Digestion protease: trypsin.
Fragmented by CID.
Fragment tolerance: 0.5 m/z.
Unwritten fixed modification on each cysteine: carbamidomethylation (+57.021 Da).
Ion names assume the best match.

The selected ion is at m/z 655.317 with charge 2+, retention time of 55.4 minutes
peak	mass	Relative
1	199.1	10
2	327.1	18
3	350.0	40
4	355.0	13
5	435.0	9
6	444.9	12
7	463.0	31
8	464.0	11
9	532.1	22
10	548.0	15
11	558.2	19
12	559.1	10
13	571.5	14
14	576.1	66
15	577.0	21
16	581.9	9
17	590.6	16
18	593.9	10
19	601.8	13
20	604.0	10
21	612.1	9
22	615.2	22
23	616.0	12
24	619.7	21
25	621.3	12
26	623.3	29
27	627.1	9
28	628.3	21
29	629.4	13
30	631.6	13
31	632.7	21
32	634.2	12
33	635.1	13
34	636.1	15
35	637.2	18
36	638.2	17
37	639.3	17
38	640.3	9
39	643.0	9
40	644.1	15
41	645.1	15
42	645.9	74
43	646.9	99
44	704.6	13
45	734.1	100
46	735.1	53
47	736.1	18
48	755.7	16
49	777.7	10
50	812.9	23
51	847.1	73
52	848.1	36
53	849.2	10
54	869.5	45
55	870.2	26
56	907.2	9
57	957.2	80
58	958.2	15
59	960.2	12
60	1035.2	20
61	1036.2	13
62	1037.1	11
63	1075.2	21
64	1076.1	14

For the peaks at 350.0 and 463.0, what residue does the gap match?
gap=113.0; residue=leucine or isoleucine (L/I); residue mass=113.1

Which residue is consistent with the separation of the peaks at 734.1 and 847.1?
The separation is 113.0, consistent with leucine or isoleucine (L/I) at residue mass 113.1.

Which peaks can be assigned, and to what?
[(532.1, "y4"), (734.1, "y6 +SD"), (847.1, "y7 +L"), (960.2, "y8 +I"), (1075.2, "y9 +D"), (350.0, "b3 +SFD"), (463.0, "b4 +I"), (576.1, "b5 +L"), (907.2, "b8 +SDE"), (558.2, "b5-H2O"), (645.1, "b6-H2O"), (435.0, "a4"), (645.9, "p-H2O(2+)"), (464.0, "b4+i"), (577.0, "b5+i"), (735.1, "y6+i"), (848.1, "y7+i"), (1076.1, "y9+i")]

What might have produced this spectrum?
- SFDILSDEEVR | near certain, 99%

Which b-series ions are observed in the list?
b3, b4, b5 and b8.

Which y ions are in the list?
y4, y6, y7, y8 and y9.

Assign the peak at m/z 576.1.
m/z 576.1 is labelled b5, which refers to the first 5 residues (SFDIL), charge 1+.

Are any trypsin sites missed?
Zero missed sites.